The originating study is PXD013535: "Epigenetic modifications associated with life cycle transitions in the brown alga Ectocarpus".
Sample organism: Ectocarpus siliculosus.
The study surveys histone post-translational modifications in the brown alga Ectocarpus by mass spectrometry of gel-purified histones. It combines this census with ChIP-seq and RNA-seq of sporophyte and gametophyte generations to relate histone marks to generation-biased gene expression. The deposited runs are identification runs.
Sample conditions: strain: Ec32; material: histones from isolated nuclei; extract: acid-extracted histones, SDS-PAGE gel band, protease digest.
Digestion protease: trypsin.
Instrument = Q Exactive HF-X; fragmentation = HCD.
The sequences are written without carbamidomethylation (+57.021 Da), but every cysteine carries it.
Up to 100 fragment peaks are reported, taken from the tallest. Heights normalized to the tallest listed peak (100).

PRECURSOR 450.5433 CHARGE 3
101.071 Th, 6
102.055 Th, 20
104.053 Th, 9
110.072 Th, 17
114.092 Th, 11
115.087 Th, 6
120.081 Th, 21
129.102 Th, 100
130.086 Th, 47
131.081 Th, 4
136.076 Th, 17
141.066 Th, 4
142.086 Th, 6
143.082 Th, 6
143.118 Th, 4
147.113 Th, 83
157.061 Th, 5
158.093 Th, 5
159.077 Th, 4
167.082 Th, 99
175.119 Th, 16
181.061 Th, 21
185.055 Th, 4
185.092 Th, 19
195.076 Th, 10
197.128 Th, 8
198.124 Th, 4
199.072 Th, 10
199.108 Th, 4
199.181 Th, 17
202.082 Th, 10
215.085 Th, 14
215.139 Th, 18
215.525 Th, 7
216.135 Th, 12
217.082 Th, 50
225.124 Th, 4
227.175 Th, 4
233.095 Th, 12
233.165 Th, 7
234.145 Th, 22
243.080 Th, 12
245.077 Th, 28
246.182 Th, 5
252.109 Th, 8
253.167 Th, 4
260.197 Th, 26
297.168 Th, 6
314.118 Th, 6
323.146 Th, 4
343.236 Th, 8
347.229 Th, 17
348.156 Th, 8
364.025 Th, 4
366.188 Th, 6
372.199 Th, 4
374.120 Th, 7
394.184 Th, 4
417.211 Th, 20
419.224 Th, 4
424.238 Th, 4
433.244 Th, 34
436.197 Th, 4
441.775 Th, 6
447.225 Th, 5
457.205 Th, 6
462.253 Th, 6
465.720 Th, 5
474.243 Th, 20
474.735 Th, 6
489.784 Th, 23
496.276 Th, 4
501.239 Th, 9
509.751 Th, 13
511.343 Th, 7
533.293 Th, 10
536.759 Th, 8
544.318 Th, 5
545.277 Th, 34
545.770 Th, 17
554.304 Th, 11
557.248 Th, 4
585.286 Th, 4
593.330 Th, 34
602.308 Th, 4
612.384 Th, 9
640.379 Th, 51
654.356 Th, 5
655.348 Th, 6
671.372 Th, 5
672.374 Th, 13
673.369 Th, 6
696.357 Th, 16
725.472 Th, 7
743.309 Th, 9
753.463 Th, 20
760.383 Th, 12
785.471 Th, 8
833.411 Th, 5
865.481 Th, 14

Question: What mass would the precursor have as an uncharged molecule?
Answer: 1348.608 Da, where the mass equals 3 times (m/z − 1.00728).

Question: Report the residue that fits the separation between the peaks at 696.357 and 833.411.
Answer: Difference 137.054, in line with histidine (H) (residue mass 137.059).

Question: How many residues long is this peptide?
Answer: Residues: 12.

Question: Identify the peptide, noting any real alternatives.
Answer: EMAANHYADLSK (confidence 99%)

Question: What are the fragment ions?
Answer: 102.055 [a1]; 104.053 [Imm-M]; 110.072 [Imm-H]; 129.102 [y1-H2O]; 130.086 [y1-NH3]; 136.076 [Imm-Y]; 147.113 [y1]; 216.135 [y2-H2O]; 233.095 [a2]; 234.145 [y2]; 243.080 [b2-H2O]; 314.118 [b3-H2O]; 323.146 [int(ANH)]; 347.229 [y3]; 394.184 [int(AANH)]; 417.211 [y7 2+]; 462.253 [y4]; 465.720 [y8-NH3 2+]; 501.239 [y9-NH3 2+]; 509.751 [y9 2+]; 533.293 [y5]; 536.759 [y10-NH3 2+]; 696.357 [y6]; 833.411 [y7]

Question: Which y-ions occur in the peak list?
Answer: y1, y2, y3, y4, y5, y6, y7 and y9.

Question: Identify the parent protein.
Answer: nucleoside-diphosphate kinase (Esi_0101_0041, D7FGR6), residues 129 to 140.

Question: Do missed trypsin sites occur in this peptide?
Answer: There are none.

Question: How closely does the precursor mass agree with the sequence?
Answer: The calculated m/z is 450.5433, so the error is -0.1 ppm.